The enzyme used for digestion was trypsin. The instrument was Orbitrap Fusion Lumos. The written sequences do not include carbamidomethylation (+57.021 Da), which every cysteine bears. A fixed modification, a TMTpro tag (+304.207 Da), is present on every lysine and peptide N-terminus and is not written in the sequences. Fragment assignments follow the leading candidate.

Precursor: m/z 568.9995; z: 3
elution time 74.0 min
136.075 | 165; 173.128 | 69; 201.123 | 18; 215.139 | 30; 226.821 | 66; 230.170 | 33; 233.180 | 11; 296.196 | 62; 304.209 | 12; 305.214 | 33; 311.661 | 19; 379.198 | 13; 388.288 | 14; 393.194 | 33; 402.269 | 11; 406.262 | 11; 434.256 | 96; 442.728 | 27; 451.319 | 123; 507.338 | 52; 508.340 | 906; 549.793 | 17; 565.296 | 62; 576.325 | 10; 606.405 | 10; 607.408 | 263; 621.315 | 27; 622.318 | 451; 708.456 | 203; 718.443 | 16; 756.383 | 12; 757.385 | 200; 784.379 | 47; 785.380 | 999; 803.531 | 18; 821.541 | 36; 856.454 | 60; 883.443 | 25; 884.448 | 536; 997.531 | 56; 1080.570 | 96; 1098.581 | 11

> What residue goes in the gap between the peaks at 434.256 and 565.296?
Gap 131.040: methionine (M), residue mass 131.040.

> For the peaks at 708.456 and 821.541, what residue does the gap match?
Observed difference: 113.085. Matching residue: leucine or isoleucine (L/I). Residue mass: 113.084.

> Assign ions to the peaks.
136.075 imm(Y), 173.128 TV-CO internal, 201.123 TV internal, 215.139 LT internal, 304.209 y3++, 305.214 cleaved tag, 402.269 y5-H2O++, 406.262 a1+, 434.256 b1+, 451.319 y1+, 508.340 y2+, 565.296 b2+, 607.408 y3+, 622.318 b3+, 708.456 y4+, 757.385 a4+, 785.380 b4+, 803.531 y5-H2O+, 821.541 y5+, 856.454 a5+, 884.448 b5+, 997.531 b6+, 1080.570 b7-H2O+, 1098.581 b7+

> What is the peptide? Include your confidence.
1. EMGYVLTVGK | 99%

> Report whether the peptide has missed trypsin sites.
None were missed.

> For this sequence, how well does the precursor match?
With a calculated m/z of 568.9999, the error comes to -0.6 ppm.